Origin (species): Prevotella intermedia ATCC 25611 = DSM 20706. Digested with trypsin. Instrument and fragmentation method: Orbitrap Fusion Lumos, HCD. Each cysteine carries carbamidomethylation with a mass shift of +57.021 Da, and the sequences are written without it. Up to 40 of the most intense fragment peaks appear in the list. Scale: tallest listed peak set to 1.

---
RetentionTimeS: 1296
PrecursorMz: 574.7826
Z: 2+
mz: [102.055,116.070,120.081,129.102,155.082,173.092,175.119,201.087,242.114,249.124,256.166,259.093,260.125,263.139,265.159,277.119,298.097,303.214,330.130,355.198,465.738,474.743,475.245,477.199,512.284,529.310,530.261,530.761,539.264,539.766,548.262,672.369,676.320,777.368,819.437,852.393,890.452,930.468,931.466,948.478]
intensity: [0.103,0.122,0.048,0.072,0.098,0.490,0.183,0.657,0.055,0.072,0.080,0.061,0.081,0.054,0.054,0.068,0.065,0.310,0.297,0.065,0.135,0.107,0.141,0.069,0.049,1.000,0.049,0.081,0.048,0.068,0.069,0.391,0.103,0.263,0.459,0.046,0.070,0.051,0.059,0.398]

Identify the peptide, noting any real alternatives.
AEEFE(me)PEKR
Assignment confidence: fairly confident, 90%

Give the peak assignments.
102.055 is imm(E) | 120.081 is imm(F) | 173.092 is a2 | 175.119 is y1 | 201.087 is b2 | 249.124 is EF-CO internal | 259.093 is EE internal | 265.159 is y4(2+) | 277.119 is EF internal | 303.214 is y2 | 330.130 is b3 | 355.198 is PEK internal | 465.738 is y7-H2O(2+) | 474.743 is y7(2+) | 477.199 is b4 | 512.284 is y4-NH3 | 529.310 is y4 | 530.261 is y8-H2O(2+) | 539.264 is y8(2+) | 672.369 is y5 | 819.437 is y6 | 930.468 is y7-H2O | 931.466 is y7-H2O+i | 948.478 is y7